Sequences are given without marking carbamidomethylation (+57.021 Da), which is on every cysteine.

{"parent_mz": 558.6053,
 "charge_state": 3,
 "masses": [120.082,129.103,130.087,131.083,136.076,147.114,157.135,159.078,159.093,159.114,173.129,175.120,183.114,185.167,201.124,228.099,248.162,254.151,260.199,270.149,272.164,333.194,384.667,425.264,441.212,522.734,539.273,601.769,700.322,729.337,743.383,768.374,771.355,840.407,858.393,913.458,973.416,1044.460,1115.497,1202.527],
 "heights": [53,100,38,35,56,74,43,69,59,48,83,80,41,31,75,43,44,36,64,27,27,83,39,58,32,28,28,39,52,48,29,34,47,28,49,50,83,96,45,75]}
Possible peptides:
#1 LSSALSAAS[+27.9949]SACDHIR (highly likely, 85%)
Modified residues: formylation on S9
Calculated mass: 1672.7839 Da
Precursor mass error: +6.1 ppm
Bonds covered: 10 of 15
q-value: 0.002
Order taken from the database: L1-S2, S3-L5, C12-D13, H14-I15
Interpreted peaks: y1 (175.120), y3 (425.264), y5 (700.322), y6 (771.355), y7 (858.393), y8 (973.416), y9 (1044.460), y9 2+ (522.734), y10 (1115.497), y11 (1202.527), y11 2+ (601.769), b2 (201.124), b2-H2O (183.114), b3-H2O (270.149), a2 (173.129), int SA-CO (131.083), int SA (159.078), int SAL-H2O (254.151), int SAL (272.164)

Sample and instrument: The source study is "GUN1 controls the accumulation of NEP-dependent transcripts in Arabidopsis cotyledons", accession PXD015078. Organism of origin: Arabidopsis thaliana. Protease used: trypsin. Spectrometer: Q Exactive.